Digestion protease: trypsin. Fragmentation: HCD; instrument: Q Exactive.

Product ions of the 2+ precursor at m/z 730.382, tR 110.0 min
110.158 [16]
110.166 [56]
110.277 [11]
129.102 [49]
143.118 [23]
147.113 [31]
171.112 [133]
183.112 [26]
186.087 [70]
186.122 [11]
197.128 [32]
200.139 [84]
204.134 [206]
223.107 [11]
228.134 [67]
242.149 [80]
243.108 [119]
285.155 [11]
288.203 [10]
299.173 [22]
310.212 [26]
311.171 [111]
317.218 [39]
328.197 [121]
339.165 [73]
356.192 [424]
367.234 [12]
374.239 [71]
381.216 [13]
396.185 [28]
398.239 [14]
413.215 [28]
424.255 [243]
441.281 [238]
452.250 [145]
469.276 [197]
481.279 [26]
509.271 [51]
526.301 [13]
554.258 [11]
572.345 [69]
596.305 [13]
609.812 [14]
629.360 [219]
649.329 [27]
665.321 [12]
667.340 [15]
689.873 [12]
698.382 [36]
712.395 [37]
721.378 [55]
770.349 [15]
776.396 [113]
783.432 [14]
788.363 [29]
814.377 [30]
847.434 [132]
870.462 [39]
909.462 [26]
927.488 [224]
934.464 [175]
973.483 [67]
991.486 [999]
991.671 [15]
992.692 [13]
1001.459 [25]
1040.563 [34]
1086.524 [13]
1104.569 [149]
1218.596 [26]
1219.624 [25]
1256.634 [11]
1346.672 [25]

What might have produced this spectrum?
LGANIGSAM[Oxidation]GPTGLGK, almost certain, 99%

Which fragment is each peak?
991.49: y11, 356.19: b4, 441.28: a5, 927.49: y11-CH4SO, 629.36: y7, 204.13: y2, 469.28: b5, 934.46: y10, 1104.57: y12, 452.25: b5-NH3, 171.11: b2, 847.43: y9, 328.20: a4, 243.11: int GAN, 776.40: y8, 200.14: int NI-CO, 242.15: b3, 339.17: b4-NH3, 374.24: y4, 186.09: int AN, 572.35: y6, 973.48: y11-H2O, 228.13: int NI, 721.38: precursor-H2O²⁺, 509.27: b6-NH3, 129.10: y1-H2O, 870.46: y10-CH4SO, 317.22: y3, 712.40: y8-CH4SO, 698.38: precursor-CH4SO²⁺, 147.11: y1, 814.38: b9-NH3, 1346.67: y15, 143.12: a2, 299.17: int ANI, 667.34: b8-NH3, 783.43: y9-CH4SO, 609.81: y13²⁺, 1086.52: b12, 596.31: b7-NH3, 526.30: b6, 665.32: y15-NH3²⁺, 186.12: y2-H2O, 285.16: int NIG, 1256.63: b14

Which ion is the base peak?
The ion y11 gives the peak at m/z 991.486; it corresponds to the last 11 residues (GSAMGPTGLGK), charge 1+.

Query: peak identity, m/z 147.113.
The ion observed at m/z 147.113 is y1. It represents the last residue (K), charge 1+.